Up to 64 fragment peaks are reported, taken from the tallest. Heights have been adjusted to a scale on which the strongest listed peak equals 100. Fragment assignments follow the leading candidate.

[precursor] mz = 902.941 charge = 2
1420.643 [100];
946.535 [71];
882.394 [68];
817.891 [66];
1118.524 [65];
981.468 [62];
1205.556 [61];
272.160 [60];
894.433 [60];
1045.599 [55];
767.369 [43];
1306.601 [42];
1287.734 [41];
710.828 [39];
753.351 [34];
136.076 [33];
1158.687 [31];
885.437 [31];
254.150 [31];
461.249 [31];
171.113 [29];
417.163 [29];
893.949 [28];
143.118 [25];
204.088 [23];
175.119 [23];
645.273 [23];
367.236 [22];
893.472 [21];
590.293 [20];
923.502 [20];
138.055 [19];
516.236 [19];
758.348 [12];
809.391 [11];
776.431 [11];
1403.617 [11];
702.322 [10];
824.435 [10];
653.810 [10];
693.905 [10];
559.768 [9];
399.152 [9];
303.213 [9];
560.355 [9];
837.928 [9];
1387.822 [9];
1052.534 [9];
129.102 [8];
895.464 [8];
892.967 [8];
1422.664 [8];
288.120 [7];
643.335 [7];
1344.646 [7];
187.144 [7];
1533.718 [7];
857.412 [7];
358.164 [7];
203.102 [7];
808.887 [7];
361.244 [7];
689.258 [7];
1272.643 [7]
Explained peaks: none
Best match: no confident match

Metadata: The digesting enzyme was trypsin.